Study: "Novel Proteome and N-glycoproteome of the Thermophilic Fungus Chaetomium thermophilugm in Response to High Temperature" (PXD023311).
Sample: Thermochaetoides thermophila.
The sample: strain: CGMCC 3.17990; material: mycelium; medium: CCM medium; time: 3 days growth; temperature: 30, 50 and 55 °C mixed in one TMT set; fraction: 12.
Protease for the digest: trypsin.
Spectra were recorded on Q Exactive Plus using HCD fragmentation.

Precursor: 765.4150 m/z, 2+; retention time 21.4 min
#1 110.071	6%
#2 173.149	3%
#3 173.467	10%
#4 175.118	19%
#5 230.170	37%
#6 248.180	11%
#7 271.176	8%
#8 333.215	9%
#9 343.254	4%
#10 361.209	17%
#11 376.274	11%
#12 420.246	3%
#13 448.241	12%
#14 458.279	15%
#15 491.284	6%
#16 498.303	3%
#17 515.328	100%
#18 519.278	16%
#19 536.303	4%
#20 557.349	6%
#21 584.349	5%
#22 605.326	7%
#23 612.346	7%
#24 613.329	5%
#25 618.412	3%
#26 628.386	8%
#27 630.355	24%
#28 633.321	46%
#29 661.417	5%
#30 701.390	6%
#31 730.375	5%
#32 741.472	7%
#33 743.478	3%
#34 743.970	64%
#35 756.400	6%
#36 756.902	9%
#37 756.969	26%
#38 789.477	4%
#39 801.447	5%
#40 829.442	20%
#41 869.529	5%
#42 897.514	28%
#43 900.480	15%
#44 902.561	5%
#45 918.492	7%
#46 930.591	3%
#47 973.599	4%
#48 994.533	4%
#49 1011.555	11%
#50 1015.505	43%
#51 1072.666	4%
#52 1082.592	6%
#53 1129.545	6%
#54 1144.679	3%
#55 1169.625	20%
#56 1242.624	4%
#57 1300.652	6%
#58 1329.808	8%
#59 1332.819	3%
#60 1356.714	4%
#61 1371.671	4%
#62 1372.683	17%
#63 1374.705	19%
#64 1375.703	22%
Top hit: (tmt)-MSANPVAN(deam)GGLLR
Confidence: secure
Mods: a TMT 6/10/11-plex tag on the N-terminus and deamidation on N8
Precursor mass error: -5.2 ppm
Bonds covered: 11 of 12
Observed mass: 1528.815 Da
Ions assigned: 175.12 -> y1+ | 230.17 -> whole tag | 271.18 -> y2-NH3+ | 333.22 -> a1+ | 361.21 -> b1+ | 420.25 -> a2+ | 448.24 -> b2+ | 491.28 -> a3+ | 498.30 -> y5-NH3+ | 515.33 -> y5+ | 519.28 -> b3+ | 605.33 -> a4+ | 613.33 -> y6-NH3+ | 630.36 -> y6+ | 633.32 -> b4+ | 701.39 -> y7+ | 730.38 -> b5+ | 756.90 -> precursor-NH3++ | 801.45 -> a6+ | 829.44 -> b6+ | 897.51 -> y9+ | 900.48 -> b7+ | 994.53 -> y10-NH3+ | 1011.56 -> y10+ | 1015.51 -> b8+ | 1082.59 -> y11+ | 1129.55 -> b10+ | 1169.63 -> y12+ | 1242.62 -> b11+